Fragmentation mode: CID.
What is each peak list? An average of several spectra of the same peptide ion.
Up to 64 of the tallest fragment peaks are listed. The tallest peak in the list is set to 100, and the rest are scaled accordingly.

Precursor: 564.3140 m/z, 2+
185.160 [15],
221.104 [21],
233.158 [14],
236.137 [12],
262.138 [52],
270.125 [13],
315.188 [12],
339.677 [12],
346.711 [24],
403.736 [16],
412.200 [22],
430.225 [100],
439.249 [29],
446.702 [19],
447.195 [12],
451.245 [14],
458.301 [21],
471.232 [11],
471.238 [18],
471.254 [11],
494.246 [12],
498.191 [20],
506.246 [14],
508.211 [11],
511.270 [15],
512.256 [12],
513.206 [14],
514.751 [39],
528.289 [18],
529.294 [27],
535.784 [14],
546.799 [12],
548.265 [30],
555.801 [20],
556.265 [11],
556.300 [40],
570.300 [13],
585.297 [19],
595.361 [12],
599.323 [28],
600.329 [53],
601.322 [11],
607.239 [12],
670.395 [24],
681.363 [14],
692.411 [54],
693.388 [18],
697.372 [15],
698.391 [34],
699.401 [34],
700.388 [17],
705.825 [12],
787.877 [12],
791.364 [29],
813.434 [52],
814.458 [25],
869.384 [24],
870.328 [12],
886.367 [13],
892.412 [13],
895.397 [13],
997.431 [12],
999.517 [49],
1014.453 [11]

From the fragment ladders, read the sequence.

Precursor (2+) at m/z 564.3140: neutral mass 1126.613 Da.

y ladder as read from the C-terminus, with water plus a proton (19.018) as the base:
y2 262.138: +243.120 = a gap that may be D + K, or G + W, or R + S (this step gives no order)
y4 430.225: +168.087 = a gap that may be A + P (this step gives no order)
y5 529.294: +99.069 = V
y6 600.329: +71.035 = A
y7 699.401: +99.072 = V
y8 813.434: +114.033 = N
y9 999.517: +186.083 = W
Step from the final y ion to the whole peptide (MH+): 128.10 = K

Beginning at a proton (1.007), read the b ions from the N-terminus:
b? 528.289: +527.282 = an open gap
b? 599.323: +71.034 = A
b? 698.391: +99.068 = V

The steps fix KWNVAV[168.087 Da][243.120 Da], where a mass stands for residues that they leave open.

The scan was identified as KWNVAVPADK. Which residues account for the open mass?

PA weighs 168.090, for the gap of 168.087.
DK weighs 243.122, for the gap of 243.120.
The whole peptide comes to 1126.613 Da, against 1126.613 measured.

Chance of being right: 0.99
Ions assigned: y(2) 262.14 | b(3)-NH3 412.20 | y(4) 430.23 | int. WNVA 471.23 | b(4)-NH3 511.27 | b(4) 528.29 | y(5) 529.29 | precursor-NH3++ 555.80 | b(5) 599.32 | y(6) 600.33 | a(6) 670.40 | b(6)-NH3 681.36 | b(6) 698.39 | y(7) 699.40 | y(8) 813.43 | y(9) 999.52